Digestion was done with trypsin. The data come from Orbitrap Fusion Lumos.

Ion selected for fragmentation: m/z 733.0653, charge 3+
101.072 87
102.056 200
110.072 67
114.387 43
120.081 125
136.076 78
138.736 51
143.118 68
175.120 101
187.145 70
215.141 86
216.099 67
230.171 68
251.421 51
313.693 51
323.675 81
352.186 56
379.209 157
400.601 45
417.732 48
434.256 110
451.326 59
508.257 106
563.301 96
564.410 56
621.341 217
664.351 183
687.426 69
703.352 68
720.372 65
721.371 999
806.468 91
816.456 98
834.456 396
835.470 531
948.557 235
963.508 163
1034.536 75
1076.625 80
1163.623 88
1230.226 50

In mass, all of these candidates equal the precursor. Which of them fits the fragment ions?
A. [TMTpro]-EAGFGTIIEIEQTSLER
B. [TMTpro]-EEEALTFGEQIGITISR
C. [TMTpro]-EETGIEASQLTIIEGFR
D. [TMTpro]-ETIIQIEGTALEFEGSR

C fits best. Matched b and y ions by option: 2 for A, 3 for B, 14 for C and 2 for D.

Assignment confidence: 0.99
Identified fragments:
175.120  y1
379.209  y3
508.257  y4
621.341  y5
835.470  y7
948.557  y8
1076.625  y9
434.256  b1
563.301  b2
664.351  b3
721.371  b4
834.456  b5
963.508  b6
1034.536  b7
703.352  b4-H2O
816.456  b5-H2O
187.145  internal-LT-CO
215.141  internal-LT
216.099  internal-SQ
101.072  immonium Q
102.056  immonium E
120.081  immonium F